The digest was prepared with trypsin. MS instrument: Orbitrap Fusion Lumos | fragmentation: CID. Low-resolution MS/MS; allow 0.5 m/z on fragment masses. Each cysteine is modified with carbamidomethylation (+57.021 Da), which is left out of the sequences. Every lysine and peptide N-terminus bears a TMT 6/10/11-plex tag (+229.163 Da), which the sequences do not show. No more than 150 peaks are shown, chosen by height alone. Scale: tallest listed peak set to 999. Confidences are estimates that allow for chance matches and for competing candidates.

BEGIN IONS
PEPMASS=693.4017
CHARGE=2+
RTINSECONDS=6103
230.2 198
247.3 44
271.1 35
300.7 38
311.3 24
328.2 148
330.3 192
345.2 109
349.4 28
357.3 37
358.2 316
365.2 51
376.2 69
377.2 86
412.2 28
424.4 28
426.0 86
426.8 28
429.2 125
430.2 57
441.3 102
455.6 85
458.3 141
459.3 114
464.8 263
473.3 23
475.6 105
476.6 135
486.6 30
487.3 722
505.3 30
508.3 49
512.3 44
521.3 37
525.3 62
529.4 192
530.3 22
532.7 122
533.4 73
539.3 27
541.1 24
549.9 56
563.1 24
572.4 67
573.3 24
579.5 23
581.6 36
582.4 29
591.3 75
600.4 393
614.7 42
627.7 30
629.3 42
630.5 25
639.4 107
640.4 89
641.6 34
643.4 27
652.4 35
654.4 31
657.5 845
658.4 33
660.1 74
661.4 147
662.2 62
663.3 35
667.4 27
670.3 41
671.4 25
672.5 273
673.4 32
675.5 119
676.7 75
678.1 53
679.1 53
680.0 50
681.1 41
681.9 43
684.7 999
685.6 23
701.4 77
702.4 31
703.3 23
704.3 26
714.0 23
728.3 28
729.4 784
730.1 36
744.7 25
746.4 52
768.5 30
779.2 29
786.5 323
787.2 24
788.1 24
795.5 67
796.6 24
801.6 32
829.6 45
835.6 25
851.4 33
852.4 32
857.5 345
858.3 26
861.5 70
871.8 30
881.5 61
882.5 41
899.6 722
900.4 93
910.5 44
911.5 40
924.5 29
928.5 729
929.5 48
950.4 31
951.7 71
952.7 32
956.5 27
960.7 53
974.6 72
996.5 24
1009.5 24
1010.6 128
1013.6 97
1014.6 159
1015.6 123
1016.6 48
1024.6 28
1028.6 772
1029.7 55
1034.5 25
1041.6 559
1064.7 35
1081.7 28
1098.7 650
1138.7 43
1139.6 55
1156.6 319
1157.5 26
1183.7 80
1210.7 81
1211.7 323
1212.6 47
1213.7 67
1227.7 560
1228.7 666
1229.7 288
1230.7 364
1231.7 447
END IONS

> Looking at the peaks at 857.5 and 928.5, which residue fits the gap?
A difference of 71.0 is observed; it matches alanine (A), residue mass 71.0.

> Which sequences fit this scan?
QELEQALGIR - 0.99

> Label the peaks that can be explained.
328.2 [y3-NH3], 330.3 [a1], 345.2 [y3], 358.2 [b1], 441.3 [y4-NH3 or y8-H2O 2+], 458.3 [y4], 487.3 [b2], 512.3 [y5-NH3], 529.4 [y5], 530.3 [y5 M+1], 572.4 [a3], 600.4 [b3], 639.4 [y6-H2O], 657.5 [y6], 658.4 [y6 M+1], 684.7 [parent-H2O 2+], 701.4 [a4], 729.4 [b4], 768.5 [y7-H2O], 786.5 [y7], 857.5 [b5], 858.3 [b5 M+1], 899.6 [y8], 900.4 [y8 M+1], 910.5 [b6-H2O], 928.5 [b6], 929.5 [b6 M+1], 1010.6 [y9-H2O], 1013.6 [a7], 1024.6 [b7-NH3], 1028.6 [y9], 1029.7 [y9 M+1], 1041.6 [b7], 1098.7 [b8], 1183.7 [a9], 1211.7 [b9], 1212.6 [b9 M+1]